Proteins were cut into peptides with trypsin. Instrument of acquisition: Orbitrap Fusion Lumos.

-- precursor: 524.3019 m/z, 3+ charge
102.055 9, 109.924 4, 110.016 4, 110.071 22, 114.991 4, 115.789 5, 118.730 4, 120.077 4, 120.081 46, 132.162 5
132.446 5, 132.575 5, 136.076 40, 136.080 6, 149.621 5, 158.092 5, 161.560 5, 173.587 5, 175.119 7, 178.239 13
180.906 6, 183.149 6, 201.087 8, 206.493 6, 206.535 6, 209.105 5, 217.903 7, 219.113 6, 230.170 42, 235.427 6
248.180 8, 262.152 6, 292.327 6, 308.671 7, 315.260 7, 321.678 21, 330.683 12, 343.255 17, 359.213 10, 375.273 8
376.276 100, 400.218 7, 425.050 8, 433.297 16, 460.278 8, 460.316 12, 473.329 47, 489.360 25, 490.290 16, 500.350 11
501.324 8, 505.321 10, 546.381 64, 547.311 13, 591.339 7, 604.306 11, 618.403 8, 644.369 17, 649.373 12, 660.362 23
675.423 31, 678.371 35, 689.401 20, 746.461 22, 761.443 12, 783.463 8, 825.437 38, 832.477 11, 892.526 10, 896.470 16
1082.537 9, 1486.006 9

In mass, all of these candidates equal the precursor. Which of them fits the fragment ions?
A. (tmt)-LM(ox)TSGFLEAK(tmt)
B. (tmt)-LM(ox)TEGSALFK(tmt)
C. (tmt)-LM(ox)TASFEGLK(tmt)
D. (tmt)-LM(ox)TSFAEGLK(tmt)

D, peptide (tmt)-LM(ox)TSFAEGLK(tmt). Ion matches (b and y): 5 for A, 4 for B, 9 for C and 12 for D.

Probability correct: 99%
Fragment assignments: 102.055 [immonium E]; 120.081 [immonium F]; 201.087 [internal-AE]; 219.113 [internal-FA]; 230.170 [intact tag]; 315.260 [a1]; 343.255 [b1]; 376.276 [y1]; 489.360 [y2]; 490.290 [b2]; 546.381 [y3]; 591.339 [b3]; 660.362 [b4-H2O]; 675.423 [y4]; 678.371 [b4]; 746.461 [y5]; 761.443 [b5-CH4SO]; 825.437 [b5]; 832.477 [b6-CH4SO]; 896.470 [b6]; 1082.537 [b8]